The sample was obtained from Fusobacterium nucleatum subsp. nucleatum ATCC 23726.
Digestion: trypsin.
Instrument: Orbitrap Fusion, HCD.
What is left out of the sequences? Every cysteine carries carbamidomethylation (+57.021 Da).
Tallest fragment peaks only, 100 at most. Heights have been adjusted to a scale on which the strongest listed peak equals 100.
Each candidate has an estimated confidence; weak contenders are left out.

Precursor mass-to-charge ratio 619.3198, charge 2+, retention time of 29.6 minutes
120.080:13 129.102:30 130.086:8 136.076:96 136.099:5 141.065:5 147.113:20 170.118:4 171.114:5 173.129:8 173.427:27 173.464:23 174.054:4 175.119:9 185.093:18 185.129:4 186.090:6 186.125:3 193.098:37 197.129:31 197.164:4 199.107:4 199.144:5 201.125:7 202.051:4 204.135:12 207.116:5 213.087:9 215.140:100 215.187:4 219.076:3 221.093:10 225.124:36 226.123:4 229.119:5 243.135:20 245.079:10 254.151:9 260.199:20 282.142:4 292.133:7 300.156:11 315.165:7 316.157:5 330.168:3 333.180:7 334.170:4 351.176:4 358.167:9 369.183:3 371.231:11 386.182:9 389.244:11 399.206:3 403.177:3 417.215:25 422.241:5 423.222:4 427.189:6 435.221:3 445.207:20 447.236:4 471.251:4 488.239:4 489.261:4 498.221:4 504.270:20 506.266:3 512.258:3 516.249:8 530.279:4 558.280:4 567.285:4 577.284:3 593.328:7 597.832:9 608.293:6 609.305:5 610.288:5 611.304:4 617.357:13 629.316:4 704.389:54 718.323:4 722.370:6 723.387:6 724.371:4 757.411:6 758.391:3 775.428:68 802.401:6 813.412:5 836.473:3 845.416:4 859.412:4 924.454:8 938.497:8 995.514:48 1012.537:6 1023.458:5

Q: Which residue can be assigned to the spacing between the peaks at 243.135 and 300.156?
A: Observed difference: 57.021. Matching residue: glycine (G). Residue mass: 57.021.

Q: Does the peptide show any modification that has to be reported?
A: Nope.

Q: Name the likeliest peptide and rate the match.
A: {"ELGYASLDELK": "confident, 99%"}

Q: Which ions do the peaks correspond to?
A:
y1-H2O+	129.102
y1-NH3+	130.086
Imm-Y	136.076
y1+	147.113
int LG	171.114
int SL-CO	173.129
int GY-CO	193.098
int SL	201.125
a2+	215.140
int GY	221.093
b2-H2O+	225.124
int LD	229.119
b2+	243.135
int DE	245.079
y2+	260.199
int GYA	292.133
b3+	300.156
y3-H2O+	371.231
y3+	389.244
b4-H2O+	445.207
int LDEL	471.251
y9-H2O++	489.261
y4+	504.270
b5-H2O+	516.249
y5+	617.357
y6+	704.389
y7-H2O+	757.411
y7-NH3+	758.391
y7+	775.428
y8+	938.497
y9+	995.514

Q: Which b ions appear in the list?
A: b2 and b3.

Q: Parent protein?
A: Trigger factor (tig, Q8R5Z2), residues 256 to 266.

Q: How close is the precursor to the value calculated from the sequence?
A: The expected m/z is 619.3192, making the error +1.0 ppm.

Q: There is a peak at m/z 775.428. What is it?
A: m/z: 775.428 | Ion: y7+ | Description: the last 7 residues (ASLDELK), charge 1+